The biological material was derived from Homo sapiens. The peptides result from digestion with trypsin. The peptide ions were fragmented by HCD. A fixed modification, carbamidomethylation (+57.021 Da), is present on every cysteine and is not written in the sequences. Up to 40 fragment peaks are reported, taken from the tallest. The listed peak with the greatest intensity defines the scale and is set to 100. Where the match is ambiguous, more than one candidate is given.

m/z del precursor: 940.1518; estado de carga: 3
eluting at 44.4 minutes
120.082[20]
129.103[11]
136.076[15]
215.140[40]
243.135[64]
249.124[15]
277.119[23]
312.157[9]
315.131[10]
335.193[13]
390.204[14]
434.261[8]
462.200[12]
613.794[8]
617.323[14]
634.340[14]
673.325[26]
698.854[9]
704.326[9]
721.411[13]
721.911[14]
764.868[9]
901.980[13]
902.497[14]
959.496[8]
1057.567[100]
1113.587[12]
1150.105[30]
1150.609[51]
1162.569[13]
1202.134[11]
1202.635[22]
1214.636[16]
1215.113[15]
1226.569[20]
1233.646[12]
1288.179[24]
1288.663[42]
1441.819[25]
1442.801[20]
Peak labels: 335.19 (y3 +STK); 434.26 (y4 +V); 634.34 (y6 +AE); 1441.82 (y13); 721.41 (y13++); 901.98 (y16++ +FVD); 959.50 (y17++ +D); 1057.57 (y19++ +PV); 1150.11 (y21++ +GQ); 1214.64 (y22++ +E); 1288.18 (y23++ +F); 243.14 (b2 +IE); 390.20 (b3 +F); 704.33 (b6 +EGQ); 129.10 (y1-H2O); 617.32 (y6-NH3); 215.14 (a2); 249.12 (int EF-CO); 277.12 (int EF); 312.16 (int PVD); 315.13 (int EGQ); 462.20 (int FEGQ); 673.33 (int PVDFVD); 120.08 (Imm-F); 721.91 (y13++ isotope); 1150.61 (y21++ isotope)
ID: IEFEGQPVDFVDPNKQNLIAEVSTK via the M+1 peak
Assignment confidence: 0.90
Modified residues: none | Elemental formula: C126H197N31O42 | Matched intensity: 73% | Cleavages seen: 10 of 24 | Protein match: Carbamoyl-phosphate synthase [ammonia], mitochondrial (CPS1, P31327) | Position in protein: 183-207 | Species: Homo sapiens | Stretches of unproven order: I1-E2, G5-Q6, P7-V8, F10-D12, P13-I19, A20-E21, S23-K25